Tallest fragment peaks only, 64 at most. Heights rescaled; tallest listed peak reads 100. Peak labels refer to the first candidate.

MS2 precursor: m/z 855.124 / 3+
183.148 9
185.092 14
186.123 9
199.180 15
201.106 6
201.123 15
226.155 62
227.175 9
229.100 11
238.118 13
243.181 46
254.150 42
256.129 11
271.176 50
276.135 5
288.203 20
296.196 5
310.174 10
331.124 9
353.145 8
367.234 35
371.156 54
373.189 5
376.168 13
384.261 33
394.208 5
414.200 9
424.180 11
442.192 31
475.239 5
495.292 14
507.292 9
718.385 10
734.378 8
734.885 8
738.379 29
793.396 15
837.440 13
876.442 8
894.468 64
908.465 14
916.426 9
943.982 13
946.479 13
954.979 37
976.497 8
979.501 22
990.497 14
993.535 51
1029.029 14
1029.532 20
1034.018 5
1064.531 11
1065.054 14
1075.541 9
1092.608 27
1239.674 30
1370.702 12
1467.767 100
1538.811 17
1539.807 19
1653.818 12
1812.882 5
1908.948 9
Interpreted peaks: 310.174 (y2 +YK), 495.292 (y4 +GK), 738.379 (y6 +NE), 837.440 (y7 +V), 894.468 (y8 +G), 993.535 (y9 +V), 1092.608 (y10 +V), 1239.674 (y11 +F), 1370.702 (y12 +M), 1467.767 (y13 +P), 734.378 (y13(2+)), 1538.811 (y14 +A), 1653.818 (y15 +D), 1908.948 (y18 +PSA), 954.979 (y18(2+)), 990.497 (y19(2+) +A), 1034.018 (y20(2+) +S), 271.176 (b2 +K[Carbamyl]V), 384.261 (b3 +I), 876.442 (y8-H2O), 976.497 (y9-NH3), 946.479 (y18-NH3(2+)), 254.150 (b2-NH3), 367.234 (b3-NH3), 243.181 (a2), 185.092 (internal PS), 186.123 (internal GK), 199.180 (internal II-CO), 201.106 (internal PM-CO), 201.123 (internal IS), 227.175 (internal II), 229.100 (internal PM), 238.118 (internal SAP-H2O), 256.129 (internal SAP), 371.156 (internal PSAD), 376.168 (internal PMF), 442.192 (internal PSADA), 475.239 (internal PMFV), 734.885 (y13(2+) M+1), 1539.807 (y14 M+1)
What it could be:
  K[Carbamyl]VIISAPSADAPMFVVGVNEGKYK (85%)
  something unlisted (15%)
Chemical formula: C116H187N29O34S
Calculated mass: 2562.3516 Da
Share of listed intensity explained: 75%
Source protein: Glyceraldehyde-3-phosphate dehydrogenase (DPMN_123012, A0A9D4GTI0)
Position in protein: 118-141
Species: Dreissena polymorpha
Neutral mass: 2562.350 Da
Stretches of unproven order: K1-V2, P7-A9, N19-E20, G21-K22, Y23-K24

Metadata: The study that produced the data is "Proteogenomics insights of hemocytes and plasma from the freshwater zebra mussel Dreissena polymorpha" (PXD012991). Taxon: Dreissena polymorpha. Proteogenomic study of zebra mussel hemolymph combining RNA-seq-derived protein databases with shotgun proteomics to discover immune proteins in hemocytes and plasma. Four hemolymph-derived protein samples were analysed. Proteolytic enzyme: trypsin. Instrument for these spectra: Q Exactive.